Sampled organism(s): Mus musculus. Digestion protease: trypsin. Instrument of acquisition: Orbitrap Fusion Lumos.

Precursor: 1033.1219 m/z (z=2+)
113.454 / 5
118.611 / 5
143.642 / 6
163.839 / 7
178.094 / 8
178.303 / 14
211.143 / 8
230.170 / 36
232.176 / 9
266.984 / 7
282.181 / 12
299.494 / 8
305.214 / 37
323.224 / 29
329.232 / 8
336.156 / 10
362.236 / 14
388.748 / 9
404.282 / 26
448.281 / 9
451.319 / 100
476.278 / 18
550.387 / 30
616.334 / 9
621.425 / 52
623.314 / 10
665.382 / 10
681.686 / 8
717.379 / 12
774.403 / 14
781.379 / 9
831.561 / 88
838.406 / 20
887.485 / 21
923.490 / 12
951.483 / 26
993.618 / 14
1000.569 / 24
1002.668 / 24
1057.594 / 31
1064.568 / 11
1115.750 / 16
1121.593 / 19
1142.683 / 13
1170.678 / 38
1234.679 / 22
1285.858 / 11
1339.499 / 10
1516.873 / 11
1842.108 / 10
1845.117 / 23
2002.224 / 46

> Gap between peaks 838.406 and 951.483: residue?
The spacing comes out at 113.077. That corresponds to leucine or isoleucine (L/I), residue mass 113.084.

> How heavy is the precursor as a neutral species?
It is 2064.229 Da, since (m/z − 1.00728) × 2 gives that value.

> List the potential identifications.
[TMTpro]-GNM[Oxidation]GTGILGLPLAVK[TMTpro]
Match probability: 99%

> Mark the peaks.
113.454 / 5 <?>
118.611 / 5 <?>
143.642 / 6 <?>
163.839 / 7 <?>
178.094 / 8 <?>
178.303 / 14 <?>
211.143 / 8 <int(LP)>
230.170 / 36 <?>
232.176 / 9 <?>
266.984 / 7 <?>
282.181 / 12 <int(PLA)>
299.494 / 8 <?>
305.214 / 37 <whole tag>
323.224 / 29 <?>
329.232 / 8 <?>
336.156 / 10 <?>
362.236 / 14 <b(1)>
388.748 / 9 <?>
404.282 / 26 <?>
448.281 / 9 <a(2)>
451.319 / 100 <y(1)>
476.278 / 18 <b(2)>
550.387 / 30 <y(2)>
616.334 / 9 <b(4)-CH4SO>
621.425 / 52 <y(3)>
623.314 / 10 <b(3)>
665.382 / 10 <?>
681.686 / 8 <?>
717.379 / 12 <?>
774.403 / 14 <b(6)-CH4SO>
781.379 / 9 <b(5)>
831.561 / 88 <y(5)>
838.406 / 20 <b(6)>
887.485 / 21 <b(7)-CH4SO>
923.490 / 12 <a(7)>
951.483 / 26 <b(7)>
993.618 / 14 <?>
1000.569 / 24 <b(8)-CH4SO>
1002.668 / 24 <?>
1057.594 / 31 <b(9)-CH4SO>
1064.568 / 11 <b(8)>
1115.750 / 16 <?>
1121.593 / 19 <b(9)>
1142.683 / 13 <?>
1170.678 / 38 <b(10)-CH4SO>
1234.679 / 22 <b(10)>
1285.858 / 11 <?>
1339.499 / 10 <?>
1516.873 / 11 <?>
1842.108 / 10 <?>
1845.117 / 23 <?>
2002.224 / 46 <?>

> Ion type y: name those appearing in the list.
y1, y2, y3 and y5.

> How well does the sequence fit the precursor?
The calculated value is m/z 1033.1204, and the resulting error is +1.5 ppm.

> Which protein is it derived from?
Proton-coupled amino acid transporter 2 (Slc36a2, Q8BHK3), residues 61 to 75.

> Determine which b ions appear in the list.
b1, b2, b3, b5, b6, b7, b8, b9 and b10.